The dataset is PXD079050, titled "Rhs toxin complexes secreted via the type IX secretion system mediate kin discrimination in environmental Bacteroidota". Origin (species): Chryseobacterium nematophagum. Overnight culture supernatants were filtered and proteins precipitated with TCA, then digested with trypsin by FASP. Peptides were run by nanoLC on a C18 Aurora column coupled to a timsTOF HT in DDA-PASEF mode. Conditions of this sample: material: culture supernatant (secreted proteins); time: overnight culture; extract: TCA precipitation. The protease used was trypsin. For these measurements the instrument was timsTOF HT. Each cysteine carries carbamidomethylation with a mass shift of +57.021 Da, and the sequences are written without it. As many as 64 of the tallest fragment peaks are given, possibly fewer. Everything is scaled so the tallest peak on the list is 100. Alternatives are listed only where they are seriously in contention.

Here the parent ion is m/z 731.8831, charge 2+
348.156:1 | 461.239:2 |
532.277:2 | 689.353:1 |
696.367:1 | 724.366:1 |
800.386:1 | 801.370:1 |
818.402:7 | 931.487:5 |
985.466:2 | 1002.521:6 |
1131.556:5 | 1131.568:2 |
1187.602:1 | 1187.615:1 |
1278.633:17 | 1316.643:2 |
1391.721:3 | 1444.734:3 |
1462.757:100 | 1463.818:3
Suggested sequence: ALFEALEREQEK (99%)
Modifications: none | Chemical formula: C64H103N17O22 | Calculated mass: 1461.7464 Da | Precursor mass error: +3.6 ppm | Intensity explained: 92% | Cleavages seen: 9 of 11 | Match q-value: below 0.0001 | Protein: 4-hydroxyphenylpyruvate dioxygenase (hppD, A0A3M7THX7) | Position in protein: 361-372 | Species: Chryseobacterium nematophagum | Neutral mass: 1461.752 Da | Order not shown by the fragments: R8-Q10
Fragment matches: y5+ at 689.353, y6+ at 818.402, y7+ at 931.487, y8+ at 1002.521, y9+ at 1131.568, y10+ at 1278.633, y11+ at 1391.721, y11++ at 696.367, b4+ at 461.239, b5+ at 532.277, b10+ at 1187.602, b11+ at 1316.643, y6-H2O+ at 800.386, y6-NH3+ at 801.370, precursor+ at 1462.757, internal FEA at 348.156